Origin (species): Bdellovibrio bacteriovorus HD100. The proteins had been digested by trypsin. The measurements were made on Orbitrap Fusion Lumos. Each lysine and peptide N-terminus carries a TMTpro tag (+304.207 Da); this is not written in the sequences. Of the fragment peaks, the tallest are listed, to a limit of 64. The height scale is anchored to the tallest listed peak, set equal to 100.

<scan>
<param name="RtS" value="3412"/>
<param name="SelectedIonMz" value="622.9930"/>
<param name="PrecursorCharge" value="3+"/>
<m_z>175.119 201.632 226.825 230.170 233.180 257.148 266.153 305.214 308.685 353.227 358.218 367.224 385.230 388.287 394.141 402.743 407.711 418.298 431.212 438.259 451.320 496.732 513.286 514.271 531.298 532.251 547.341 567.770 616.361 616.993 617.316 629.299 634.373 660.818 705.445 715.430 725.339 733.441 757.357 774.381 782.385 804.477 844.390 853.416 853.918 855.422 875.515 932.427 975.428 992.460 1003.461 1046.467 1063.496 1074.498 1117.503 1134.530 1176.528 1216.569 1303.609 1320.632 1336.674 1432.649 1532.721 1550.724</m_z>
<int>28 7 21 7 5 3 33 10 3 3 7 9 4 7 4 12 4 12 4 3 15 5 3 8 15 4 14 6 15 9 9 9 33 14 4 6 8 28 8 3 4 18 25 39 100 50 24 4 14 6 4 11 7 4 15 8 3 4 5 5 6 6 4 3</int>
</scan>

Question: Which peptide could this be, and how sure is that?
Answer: LESVAAMSQDEARR
Confidence: 0.99

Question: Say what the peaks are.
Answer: 175.119: y1; 201.632: y3(2+); 257.148: y4-H2O(2+); 266.153: y4(2+); 305.214: intact tag; 385.230: y3-NH3; 418.298: b1; 431.212: y7(2+); 496.732: y8(2+); 513.286: y4-H2O; 514.271: y4-NH3; 531.298: y4; 532.251: y9(2+); 547.341: b2; 567.770: y10(2+); 616.361: b3-H2O; 616.993: p-H2O(3+); 629.299: y5-NH3; 634.373: b3; 660.818: y12(2+); 705.445: a4; 715.430: b4-H2O; 725.339: y13(2+); 733.441: b4; 757.357: y6-NH3; 774.381: y6; 804.477: b5; 844.390: y7-NH3; 875.515: b6; 975.428: y8-NH3; 992.460: y8; 1046.467: y9-NH3; 1063.496: y9; 1117.503: y10-NH3; 1134.530: y10; 1216.569: y11-NH3; 1303.609: y12-NH3; 1320.632: y12; 1336.674: b10; 1432.649: y13-NH3

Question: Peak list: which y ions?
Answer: y1, y3, y4, y6, y7, y8, y9, y10, y12 and y13.

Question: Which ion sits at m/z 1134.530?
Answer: The ion y10 accounts for m/z 1134.530: the last 10 residues (AAMSQDEARR), charge 1+.

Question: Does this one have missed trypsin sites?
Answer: The peptide has 1, after R13.